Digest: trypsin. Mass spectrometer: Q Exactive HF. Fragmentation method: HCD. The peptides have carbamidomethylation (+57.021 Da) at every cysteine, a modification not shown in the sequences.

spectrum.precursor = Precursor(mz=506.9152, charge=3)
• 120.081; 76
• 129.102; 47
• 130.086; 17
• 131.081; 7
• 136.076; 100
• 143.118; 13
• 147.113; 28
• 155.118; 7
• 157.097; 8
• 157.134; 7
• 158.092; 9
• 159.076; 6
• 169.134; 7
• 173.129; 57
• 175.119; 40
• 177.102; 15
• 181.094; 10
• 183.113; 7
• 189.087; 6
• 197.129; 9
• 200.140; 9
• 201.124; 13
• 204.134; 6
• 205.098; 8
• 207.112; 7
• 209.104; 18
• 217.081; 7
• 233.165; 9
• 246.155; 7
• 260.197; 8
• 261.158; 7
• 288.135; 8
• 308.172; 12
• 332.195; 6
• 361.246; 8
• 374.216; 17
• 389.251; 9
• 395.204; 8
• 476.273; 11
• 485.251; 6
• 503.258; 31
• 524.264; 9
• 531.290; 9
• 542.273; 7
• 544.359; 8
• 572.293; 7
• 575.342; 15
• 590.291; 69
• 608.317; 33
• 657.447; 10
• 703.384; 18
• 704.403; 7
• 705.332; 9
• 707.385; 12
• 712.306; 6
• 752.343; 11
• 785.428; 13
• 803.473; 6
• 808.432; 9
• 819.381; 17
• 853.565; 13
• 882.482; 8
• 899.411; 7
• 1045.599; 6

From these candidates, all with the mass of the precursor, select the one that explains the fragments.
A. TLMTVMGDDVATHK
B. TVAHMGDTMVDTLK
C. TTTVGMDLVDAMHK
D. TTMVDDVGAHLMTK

B (TVAHMGDTMVDTLK). Matches among the b and y ions: 1 for A, 7 for B, 2 for C and 1 for D.

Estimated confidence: near certain
Explained peaks:
mz,ion
147.113,y1
260.197,y2
361.246,y3
476.273,y4
575.342,y5
201.124,b2
712.306,b7
129.102,y1-H2O
130.086,y1-NH3
183.113,b2-H2O
173.129,a2